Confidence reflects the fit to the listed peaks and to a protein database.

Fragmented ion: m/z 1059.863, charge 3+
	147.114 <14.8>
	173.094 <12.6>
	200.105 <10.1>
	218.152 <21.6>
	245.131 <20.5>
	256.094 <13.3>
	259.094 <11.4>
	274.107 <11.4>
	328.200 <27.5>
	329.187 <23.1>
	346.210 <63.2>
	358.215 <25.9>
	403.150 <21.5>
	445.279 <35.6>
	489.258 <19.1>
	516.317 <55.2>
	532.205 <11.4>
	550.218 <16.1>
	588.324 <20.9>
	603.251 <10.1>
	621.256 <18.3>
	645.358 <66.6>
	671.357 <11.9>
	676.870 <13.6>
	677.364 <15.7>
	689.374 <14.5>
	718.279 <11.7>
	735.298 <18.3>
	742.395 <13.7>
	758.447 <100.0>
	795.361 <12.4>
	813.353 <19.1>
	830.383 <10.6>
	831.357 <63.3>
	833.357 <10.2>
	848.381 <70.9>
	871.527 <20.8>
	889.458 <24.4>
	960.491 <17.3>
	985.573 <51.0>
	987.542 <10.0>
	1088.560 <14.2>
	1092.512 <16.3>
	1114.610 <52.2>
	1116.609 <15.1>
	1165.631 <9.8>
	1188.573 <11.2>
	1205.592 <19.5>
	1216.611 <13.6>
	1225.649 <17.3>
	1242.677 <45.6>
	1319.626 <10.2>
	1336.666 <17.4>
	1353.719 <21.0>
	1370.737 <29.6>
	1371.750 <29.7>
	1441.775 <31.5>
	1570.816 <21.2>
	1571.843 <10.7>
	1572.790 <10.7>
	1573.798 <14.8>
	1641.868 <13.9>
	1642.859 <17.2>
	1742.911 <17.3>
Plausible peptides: {"GSEEFANLPFLMVTAEAQQENIIEAVQAK": 0.90}
Bond coverage: 24 of 28
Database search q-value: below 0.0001
Protein: Response regulator (C3Y92_11525, A0A4P6HM72)
Precursor neutral mass: 3176.567 Da
Residues whose order the peaks leave open: G1-E3, P9-F10, M12-V13
Peak identities:
  147.114 y1+
  173.094 int TA
  200.105 int AQ
  218.152 y2+
  245.131 int PF
  256.094 b3-H2O+
  259.094 int EE
  274.107 b3+
  328.200 y3-H2O+
  329.187 y3-NH3+
  346.210 y3+
  358.215 int LPF
  403.150 b4+
  445.279 y4+
  489.258 int PFLM
  516.317 y5+
  532.205 b5-H2O+
  550.218 b5+
  588.324 int PFLMV
  603.251 b6-H2O+
  621.256 b6+
  645.358 y6+
  676.870 y12-H2O++
  677.364 y12-NH3++
  689.374 int PFLMVT
  718.279 b7-NH3+
  735.298 b7+
  758.447 y7+
  830.383 b8-H2O+
  831.357 b8-NH3+
  848.381 b8+
  871.527 y8+
  985.573 y9+
  1092.512 b10+
  1114.610 y10+
  1165.631 y21++
  1188.573 b11-NH3+
  1205.592 b11+
  1225.649 y11-NH3+
  1242.677 y11+
  1319.626 b12-NH3+
  1353.719 y12-NH3+
  1370.737 y12+
  1371.750 y12+ M+1
  1441.775 y13+
  1570.816 y14+
  1641.868 y15+
  1642.859 y15+ M+1
  1742.911 y16+

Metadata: Mid-exponential cells pelleted, sonicated, reduced (DTT), urea-denatured, acrylamide-alkylated, protein aggregation capture on magnetic beads, on-bead trypsin digestion, C8 cleanup; label-free nLC-MS/MS on Orbitrap Exploris 480. Recorded for this sample: material: cells; genotype: wild type; treatment: electron donor: methanol; dose: 20 mM; medium: sulfate basal medium with cobalt and vitamin B12; time: mid-exponential phase. Digestion of the proteins employed trypsin. Fragmentation by HCD; spectra measured on Orbitrap Exploris 480.